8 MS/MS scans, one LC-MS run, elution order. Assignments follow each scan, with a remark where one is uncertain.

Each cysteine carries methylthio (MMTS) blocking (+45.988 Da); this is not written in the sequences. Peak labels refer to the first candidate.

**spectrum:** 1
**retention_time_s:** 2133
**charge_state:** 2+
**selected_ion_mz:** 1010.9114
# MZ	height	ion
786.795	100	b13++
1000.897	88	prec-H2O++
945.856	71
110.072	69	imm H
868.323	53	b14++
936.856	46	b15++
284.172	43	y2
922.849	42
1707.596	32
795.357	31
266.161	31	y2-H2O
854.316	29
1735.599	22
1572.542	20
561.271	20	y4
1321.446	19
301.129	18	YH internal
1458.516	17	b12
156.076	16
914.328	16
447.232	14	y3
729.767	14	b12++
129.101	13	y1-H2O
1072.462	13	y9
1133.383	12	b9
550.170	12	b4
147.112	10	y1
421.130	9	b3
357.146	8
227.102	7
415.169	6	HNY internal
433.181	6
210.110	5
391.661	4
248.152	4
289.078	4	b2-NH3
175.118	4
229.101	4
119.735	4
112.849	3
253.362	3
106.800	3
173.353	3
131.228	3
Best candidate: CRDESFYGETSHNYHK selected as M+2 0.99
Bonds covered: 8 of 15

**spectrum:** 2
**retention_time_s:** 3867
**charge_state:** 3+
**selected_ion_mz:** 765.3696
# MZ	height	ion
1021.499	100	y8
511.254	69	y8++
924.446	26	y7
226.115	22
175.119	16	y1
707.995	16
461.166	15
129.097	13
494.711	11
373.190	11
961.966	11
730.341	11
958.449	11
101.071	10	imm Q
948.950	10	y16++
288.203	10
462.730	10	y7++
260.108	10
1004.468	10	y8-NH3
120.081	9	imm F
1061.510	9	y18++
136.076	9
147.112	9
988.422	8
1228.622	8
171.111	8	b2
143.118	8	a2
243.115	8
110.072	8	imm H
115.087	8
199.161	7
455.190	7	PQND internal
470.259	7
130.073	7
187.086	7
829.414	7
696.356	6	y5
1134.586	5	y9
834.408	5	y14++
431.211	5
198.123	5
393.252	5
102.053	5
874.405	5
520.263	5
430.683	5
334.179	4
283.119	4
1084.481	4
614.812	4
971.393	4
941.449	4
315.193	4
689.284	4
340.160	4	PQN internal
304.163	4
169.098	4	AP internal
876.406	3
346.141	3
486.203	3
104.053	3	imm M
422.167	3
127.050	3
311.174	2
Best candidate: VAPQNDSFGNQLPPMHQQQR selected as M+2 0.90
Bonds covered: 8 of 19

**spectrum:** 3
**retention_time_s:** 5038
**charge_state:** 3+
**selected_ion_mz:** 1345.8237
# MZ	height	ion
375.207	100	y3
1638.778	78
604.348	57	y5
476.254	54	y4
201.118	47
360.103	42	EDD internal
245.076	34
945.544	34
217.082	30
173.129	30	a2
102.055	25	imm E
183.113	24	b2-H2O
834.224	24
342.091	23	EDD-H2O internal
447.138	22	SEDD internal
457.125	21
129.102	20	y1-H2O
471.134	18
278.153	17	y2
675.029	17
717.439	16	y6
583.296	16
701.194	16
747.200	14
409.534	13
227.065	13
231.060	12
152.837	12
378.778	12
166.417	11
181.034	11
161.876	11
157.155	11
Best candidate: LSEDDEDDDEDEDDDEDDEDDLDDDEEEIKTPMK selected as M+3 0.60

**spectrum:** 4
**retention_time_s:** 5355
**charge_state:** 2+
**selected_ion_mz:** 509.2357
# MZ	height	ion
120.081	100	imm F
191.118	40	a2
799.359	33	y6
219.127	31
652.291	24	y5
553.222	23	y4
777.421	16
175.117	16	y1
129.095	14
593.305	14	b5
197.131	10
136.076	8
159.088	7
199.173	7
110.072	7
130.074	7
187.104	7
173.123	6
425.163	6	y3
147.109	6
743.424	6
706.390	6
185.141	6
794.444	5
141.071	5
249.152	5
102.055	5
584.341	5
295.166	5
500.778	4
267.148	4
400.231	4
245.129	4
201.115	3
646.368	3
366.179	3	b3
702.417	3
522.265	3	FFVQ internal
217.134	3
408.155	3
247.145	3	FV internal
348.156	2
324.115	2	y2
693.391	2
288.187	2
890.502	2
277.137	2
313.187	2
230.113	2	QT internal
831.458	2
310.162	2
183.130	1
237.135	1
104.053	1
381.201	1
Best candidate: AFFVQTCR 0.99
Bonds covered: 6 of 7

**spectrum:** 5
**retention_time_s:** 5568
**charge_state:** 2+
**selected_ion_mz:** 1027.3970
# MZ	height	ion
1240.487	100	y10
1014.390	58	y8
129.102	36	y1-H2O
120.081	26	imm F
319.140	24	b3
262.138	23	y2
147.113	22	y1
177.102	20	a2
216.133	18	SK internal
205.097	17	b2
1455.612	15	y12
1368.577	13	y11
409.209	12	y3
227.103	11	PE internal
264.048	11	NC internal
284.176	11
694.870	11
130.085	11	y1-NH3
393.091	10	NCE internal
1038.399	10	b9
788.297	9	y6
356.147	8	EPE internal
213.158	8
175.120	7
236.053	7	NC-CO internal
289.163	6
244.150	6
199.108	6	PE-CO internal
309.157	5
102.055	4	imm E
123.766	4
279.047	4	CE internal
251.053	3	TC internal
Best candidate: GFNCESKPEPEETCFDK selected as M+2 0.99
Bonds covered: 10 of 16
From protein: Fibronectin (FN1, P11722)
Species: Gallus gallus

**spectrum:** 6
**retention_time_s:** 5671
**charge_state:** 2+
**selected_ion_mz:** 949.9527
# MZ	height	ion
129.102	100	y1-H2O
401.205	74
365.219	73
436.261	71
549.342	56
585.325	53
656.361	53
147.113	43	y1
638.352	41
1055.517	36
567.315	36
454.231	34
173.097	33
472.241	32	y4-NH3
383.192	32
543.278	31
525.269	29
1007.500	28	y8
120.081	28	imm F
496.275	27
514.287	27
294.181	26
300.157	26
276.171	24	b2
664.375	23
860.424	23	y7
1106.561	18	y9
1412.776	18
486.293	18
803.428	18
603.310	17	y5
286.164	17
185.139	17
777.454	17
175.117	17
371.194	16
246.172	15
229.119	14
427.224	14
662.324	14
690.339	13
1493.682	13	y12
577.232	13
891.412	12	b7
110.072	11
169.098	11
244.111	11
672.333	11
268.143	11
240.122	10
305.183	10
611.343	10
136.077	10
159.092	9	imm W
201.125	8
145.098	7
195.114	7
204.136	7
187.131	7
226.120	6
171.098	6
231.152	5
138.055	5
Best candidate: FKEEEEVFAWNNEVK selected as M+1 0.99
Bonds covered: 7 of 14
From protein: Alpha-aminoadipic semialdehyde dehydrogenase (ALDH7A1, A0A8V0X4A6)
Species: Gallus gallus

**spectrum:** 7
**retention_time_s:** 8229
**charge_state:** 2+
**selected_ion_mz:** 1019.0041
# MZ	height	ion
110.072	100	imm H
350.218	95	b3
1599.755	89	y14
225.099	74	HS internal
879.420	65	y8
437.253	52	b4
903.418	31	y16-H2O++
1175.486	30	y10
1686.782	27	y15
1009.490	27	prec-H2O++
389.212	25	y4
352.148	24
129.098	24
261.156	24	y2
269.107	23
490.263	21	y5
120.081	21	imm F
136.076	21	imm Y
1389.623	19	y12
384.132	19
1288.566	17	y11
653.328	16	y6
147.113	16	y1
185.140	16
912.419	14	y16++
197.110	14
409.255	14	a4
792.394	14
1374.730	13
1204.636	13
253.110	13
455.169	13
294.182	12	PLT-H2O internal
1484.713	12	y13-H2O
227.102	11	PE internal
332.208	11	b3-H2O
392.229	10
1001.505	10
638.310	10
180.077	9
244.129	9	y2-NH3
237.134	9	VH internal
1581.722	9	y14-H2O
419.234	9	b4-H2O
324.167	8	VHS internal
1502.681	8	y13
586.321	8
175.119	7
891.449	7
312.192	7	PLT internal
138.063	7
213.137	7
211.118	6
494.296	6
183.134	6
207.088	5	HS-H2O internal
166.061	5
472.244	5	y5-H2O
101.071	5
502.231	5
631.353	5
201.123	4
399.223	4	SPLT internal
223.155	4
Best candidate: IVHSPLTICFPEYTGANK selected as M+1 0.99
Bonds covered: 13 of 17
From protein: Guanine nucleotide-binding protein G(i) subunit alpha-2 (GNAI2, P50147)
Species: Gallus gallus

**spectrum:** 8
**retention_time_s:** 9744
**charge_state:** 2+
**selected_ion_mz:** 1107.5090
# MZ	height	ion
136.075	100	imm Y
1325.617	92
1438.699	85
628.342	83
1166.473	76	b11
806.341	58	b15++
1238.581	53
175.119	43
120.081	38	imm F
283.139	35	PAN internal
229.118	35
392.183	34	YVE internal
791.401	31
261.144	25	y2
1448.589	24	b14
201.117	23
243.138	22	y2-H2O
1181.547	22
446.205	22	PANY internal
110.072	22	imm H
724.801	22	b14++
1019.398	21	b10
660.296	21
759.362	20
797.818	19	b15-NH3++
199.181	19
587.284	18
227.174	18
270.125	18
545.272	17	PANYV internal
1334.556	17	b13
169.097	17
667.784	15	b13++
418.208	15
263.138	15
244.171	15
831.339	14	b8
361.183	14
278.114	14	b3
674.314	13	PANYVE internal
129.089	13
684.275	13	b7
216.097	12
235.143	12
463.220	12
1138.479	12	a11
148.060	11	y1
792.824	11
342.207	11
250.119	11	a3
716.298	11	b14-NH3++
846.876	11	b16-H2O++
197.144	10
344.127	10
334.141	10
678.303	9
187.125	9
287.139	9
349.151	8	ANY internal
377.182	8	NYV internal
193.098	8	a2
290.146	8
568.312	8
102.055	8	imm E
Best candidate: GYGPDGHFGMFPANYVELLE selected as M+1 0.99
Bonds covered: 10 of 19
From protein: Drebrin like (DBNL, A0A8V0Z2V6)
Species: Gallus gallus

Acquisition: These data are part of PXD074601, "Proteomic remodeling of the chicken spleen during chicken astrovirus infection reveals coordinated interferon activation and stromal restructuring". Organism(s): Gallus gallus. Recorded for this sample: strain: specific-pathogen-free White Leghorn; material: spleen; time: 4 days post-infection. The proteins had been digested by trypsin. Recorded on Q Exactive.